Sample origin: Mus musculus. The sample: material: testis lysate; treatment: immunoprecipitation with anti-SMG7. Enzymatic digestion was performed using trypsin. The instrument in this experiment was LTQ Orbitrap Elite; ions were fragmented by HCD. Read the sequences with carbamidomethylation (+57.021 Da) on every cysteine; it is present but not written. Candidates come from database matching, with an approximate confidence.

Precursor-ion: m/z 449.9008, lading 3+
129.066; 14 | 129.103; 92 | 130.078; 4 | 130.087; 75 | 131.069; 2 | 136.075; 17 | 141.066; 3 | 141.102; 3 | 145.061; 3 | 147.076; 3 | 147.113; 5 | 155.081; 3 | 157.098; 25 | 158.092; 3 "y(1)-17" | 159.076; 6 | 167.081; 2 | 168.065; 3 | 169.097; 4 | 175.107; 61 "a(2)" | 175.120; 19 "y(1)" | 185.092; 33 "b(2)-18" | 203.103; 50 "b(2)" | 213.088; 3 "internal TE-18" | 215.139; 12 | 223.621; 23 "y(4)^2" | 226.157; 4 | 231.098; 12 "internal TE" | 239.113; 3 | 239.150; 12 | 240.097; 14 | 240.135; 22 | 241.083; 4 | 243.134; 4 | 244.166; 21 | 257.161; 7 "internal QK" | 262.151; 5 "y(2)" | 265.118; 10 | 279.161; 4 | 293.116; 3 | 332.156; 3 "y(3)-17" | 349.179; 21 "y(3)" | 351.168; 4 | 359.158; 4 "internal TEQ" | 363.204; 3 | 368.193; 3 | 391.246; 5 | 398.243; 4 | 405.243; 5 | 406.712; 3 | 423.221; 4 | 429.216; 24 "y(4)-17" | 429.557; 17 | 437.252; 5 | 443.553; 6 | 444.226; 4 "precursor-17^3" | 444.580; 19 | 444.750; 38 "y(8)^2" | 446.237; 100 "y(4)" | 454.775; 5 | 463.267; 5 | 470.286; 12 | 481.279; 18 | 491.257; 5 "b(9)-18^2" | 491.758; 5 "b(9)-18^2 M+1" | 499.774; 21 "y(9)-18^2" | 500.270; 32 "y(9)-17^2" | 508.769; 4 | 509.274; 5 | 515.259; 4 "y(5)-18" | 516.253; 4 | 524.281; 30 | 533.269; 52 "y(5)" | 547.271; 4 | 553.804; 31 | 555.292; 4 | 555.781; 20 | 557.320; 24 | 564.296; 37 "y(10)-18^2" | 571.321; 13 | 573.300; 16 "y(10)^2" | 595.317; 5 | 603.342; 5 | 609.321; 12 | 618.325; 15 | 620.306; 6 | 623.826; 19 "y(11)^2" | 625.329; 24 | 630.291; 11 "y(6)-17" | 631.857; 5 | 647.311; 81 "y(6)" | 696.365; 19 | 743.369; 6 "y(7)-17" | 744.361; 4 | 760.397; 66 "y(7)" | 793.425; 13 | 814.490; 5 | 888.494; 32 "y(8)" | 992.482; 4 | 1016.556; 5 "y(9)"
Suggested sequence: TTEQKLNSPSSR [confident, 99%]
Modified residues: none
Chemical formula: C54H94N18O22
Precursor mass error: +1.2 ppm
Intensity explained: 52%
Protein match: DNA ligase 3 (Lig3, P97386)
Position in protein: 885-896
Species: Mus musculus
Order not fixed by the main ion series: none